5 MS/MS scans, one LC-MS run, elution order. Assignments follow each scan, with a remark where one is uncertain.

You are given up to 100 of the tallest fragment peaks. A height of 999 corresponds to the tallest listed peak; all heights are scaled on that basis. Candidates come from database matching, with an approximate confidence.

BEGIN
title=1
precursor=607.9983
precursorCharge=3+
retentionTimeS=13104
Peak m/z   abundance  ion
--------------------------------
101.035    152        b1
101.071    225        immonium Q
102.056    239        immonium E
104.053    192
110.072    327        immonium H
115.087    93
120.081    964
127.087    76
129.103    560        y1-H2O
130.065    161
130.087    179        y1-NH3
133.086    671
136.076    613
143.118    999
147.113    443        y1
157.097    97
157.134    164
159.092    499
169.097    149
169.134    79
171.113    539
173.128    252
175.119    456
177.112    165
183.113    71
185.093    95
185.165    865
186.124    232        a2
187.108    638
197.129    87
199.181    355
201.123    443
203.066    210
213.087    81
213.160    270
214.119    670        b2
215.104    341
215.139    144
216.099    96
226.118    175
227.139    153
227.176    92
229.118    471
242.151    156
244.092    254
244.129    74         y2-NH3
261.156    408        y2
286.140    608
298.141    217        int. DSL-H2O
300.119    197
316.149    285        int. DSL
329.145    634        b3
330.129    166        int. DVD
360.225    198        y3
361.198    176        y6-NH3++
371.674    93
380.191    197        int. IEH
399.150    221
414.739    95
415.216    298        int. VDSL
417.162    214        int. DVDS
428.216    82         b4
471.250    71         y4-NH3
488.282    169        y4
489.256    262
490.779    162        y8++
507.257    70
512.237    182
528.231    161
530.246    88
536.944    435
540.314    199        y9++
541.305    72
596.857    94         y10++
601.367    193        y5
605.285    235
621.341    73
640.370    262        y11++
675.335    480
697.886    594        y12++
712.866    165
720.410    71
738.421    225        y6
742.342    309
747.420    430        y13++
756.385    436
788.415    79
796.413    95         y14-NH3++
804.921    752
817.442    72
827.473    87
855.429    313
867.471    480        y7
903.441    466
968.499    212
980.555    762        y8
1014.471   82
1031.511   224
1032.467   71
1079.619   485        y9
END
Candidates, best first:
* [Carbamyl]-GLDVDSLVIEHIQVNK - 0.99
Neutral mass: 1820.973 Da
Residues the ladder does not order: none

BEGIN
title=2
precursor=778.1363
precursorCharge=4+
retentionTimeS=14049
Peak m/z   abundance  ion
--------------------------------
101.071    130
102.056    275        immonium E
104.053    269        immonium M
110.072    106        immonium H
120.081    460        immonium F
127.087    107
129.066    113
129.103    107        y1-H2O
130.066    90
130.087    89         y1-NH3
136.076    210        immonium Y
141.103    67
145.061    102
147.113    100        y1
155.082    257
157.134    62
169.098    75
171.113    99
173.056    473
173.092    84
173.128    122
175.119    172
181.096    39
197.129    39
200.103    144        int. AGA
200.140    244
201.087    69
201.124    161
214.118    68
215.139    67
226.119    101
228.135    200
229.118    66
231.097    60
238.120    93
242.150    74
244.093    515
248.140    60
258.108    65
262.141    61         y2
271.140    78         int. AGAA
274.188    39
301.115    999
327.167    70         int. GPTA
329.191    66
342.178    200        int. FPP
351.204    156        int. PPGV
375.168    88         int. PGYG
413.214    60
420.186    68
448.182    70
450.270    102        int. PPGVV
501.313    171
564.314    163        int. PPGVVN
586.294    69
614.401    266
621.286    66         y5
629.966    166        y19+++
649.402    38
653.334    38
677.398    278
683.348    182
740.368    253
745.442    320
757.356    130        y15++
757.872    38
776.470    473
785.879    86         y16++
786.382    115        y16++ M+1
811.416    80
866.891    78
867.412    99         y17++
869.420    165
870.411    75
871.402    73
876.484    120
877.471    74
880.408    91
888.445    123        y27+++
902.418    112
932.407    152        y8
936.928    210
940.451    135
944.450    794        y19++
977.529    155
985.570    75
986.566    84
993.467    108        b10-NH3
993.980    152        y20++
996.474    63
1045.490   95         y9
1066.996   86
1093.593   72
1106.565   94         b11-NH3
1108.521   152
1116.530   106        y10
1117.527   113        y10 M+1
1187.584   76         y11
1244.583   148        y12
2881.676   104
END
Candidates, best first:
* [Acetyl]-EAGFPPGVVNIVPGYGPTAGAAISSHMDIDK - 0.90
* NLLDNHTEGSSEHLGQASIETMMLNLVR - 0.05
The fragments do not clearly separate these candidates.
Neutral mass: 3108.516 Da
Residues the ladder does not order: E1-F4, P5-I11, P13-G14, P17-A19, S24-H26, M27-I29

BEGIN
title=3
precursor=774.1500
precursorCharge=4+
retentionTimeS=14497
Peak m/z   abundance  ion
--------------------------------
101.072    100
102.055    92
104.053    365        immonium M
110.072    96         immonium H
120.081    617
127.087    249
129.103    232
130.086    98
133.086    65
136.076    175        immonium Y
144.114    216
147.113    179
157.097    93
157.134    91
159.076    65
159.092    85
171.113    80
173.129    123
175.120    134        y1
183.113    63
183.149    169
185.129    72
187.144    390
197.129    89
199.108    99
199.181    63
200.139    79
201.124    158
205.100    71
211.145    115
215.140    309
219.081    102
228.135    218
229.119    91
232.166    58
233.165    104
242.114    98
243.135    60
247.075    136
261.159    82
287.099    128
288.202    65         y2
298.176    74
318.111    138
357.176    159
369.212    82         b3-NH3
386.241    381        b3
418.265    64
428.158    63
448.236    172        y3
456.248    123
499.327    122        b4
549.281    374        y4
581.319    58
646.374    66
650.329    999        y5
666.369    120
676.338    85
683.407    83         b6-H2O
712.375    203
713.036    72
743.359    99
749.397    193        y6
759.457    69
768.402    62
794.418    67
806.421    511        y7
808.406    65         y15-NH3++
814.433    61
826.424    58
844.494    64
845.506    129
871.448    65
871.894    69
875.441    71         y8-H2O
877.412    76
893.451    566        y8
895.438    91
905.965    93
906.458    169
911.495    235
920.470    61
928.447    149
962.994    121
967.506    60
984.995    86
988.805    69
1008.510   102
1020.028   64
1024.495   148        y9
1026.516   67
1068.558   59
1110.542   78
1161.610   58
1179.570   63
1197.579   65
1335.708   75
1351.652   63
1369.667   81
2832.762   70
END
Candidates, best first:
* [Carbamyl]-TLKLTTPTYGDLNHLVSATMSGVTTC[Carbamidomethyl]LR - 0.80
* TLK[Carbamyl]LTTPTYGDLNHLVSATMSGVTTC[Carbamidomethyl]LR - 0.05
The site of the modification is ambiguous.
Neutral mass: 3092.571 Da

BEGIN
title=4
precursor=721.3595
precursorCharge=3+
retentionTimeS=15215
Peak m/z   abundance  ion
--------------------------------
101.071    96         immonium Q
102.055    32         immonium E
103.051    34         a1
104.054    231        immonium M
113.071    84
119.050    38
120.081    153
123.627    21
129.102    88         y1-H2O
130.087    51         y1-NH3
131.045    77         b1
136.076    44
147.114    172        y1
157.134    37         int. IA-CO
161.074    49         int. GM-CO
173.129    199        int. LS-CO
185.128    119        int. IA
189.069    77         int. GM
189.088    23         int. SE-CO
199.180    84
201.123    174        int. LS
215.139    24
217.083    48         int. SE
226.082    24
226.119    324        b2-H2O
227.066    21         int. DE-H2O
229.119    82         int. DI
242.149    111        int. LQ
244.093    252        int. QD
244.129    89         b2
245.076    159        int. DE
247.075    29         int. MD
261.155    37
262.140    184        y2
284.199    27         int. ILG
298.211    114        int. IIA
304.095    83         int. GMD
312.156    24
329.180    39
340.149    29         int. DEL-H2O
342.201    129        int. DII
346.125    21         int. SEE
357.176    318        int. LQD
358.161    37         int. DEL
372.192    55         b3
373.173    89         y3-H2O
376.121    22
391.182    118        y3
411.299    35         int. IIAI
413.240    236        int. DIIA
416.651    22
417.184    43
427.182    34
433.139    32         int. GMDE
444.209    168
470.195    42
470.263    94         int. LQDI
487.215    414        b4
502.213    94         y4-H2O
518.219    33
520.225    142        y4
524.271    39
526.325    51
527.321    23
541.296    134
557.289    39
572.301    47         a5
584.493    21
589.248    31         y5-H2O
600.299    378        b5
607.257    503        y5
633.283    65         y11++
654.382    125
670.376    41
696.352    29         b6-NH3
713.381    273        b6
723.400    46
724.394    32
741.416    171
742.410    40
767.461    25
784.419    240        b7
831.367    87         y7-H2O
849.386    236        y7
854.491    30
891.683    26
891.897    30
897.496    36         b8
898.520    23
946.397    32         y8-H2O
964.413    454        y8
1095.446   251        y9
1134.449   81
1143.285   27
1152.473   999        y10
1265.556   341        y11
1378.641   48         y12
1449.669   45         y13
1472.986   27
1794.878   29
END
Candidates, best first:
* [Carbamyl]-SLQDIIAILGMDELSEEDK - 0.99
Neutral mass: 2161.057 Da
Residues the ladder does not order: E13-L14

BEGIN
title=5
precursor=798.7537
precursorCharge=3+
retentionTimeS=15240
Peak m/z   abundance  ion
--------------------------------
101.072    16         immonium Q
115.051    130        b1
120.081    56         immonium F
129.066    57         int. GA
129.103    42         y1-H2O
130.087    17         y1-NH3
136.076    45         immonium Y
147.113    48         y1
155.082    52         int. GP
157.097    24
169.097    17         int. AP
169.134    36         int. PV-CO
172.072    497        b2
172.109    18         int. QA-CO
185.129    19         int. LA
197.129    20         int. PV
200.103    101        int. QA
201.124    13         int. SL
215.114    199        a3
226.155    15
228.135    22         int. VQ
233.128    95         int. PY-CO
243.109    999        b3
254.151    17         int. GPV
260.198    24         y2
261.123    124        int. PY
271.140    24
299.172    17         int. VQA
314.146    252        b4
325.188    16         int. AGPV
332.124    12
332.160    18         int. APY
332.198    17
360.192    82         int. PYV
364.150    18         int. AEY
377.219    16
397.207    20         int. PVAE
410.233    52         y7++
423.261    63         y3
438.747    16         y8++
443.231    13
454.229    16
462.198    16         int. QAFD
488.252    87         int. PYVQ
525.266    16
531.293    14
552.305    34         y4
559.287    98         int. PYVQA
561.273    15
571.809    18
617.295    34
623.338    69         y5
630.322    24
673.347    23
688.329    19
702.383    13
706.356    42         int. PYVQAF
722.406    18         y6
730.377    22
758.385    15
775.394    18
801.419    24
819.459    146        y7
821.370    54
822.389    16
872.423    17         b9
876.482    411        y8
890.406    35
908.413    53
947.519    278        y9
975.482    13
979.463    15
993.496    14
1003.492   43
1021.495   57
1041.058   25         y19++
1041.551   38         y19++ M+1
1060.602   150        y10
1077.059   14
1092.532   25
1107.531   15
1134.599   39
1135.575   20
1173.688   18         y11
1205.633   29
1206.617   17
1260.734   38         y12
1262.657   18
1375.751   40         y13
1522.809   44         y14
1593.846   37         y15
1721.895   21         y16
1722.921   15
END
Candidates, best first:
* [Carbamyl]-AGAAPYVQAFDSLLAGPVAEYLK - 0.99
Neutral mass: 2393.239 Da
Residues the ladder does not order: P5-V7

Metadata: The sample comes from Homo sapiens. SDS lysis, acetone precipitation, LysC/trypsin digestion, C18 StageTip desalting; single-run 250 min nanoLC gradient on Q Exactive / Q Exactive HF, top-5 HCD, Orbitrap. The sample: material: cell line; strain: TOV112D. Protease: trypsin. These are HCD spectra.